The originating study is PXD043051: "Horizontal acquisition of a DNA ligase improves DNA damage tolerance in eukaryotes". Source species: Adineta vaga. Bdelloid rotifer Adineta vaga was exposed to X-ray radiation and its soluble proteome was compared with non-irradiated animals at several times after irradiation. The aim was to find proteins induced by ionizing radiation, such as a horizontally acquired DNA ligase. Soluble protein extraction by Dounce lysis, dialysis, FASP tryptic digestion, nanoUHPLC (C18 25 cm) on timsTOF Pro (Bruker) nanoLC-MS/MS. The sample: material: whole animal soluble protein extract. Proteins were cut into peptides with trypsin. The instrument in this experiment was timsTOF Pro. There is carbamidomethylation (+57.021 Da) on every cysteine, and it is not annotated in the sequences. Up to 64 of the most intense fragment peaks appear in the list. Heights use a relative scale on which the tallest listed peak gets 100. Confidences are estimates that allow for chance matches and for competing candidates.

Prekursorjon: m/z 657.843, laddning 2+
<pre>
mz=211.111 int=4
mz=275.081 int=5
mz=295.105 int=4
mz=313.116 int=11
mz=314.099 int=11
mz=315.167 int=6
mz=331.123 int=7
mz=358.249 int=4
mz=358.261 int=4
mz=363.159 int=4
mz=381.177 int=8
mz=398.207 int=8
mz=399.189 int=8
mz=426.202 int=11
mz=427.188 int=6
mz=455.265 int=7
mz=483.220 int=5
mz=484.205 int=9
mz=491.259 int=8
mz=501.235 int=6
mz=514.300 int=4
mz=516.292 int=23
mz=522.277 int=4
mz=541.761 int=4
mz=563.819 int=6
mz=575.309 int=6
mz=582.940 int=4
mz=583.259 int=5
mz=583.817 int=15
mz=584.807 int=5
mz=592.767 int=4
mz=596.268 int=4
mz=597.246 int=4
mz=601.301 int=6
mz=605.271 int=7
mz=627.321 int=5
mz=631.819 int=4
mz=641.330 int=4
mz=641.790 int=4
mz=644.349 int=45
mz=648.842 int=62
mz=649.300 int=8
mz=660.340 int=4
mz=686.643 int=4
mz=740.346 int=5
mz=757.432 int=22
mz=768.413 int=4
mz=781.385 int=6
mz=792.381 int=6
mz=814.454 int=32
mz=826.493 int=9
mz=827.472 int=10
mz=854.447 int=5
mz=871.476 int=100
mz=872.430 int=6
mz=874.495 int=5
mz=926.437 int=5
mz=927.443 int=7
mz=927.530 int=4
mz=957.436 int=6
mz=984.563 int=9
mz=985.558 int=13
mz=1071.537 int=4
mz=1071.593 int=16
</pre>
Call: QDSIGGLQVQNR
How sure: 99%
Molecular formula: C53H91N19O20
Theoretical neutral mass: 1313.6688 Da
Share of listed intensity explained: 62%
Observed mass: 1313.671 Da
Order not shown by the fragments: Q1-D2, V9-R12
Peak annotations: 516.292 (y4), 644.349 (y5 +Q), 757.432 (y6 +L), 814.454 (y7 +G), 871.476 (y8 +G), 984.563 (y9 +I), 1071.593 (y10 +S), 331.123 (b3 +QDS), 501.235 (b5 +IG), 627.321 (y5-NH3), 854.447 (y8-NH3), 584.807 (y11-H2O(2+)), 313.116 (b3-H2O), 314.099 (b3-NH3), 426.202 (b4-H2O), 427.188 (b4-NH3), 483.220 (b5-H2O), 484.205 (b5-NH3), 781.385 (b8-H2O), 648.842 (precursor-H2O(2+)), 315.167 (int SIGG)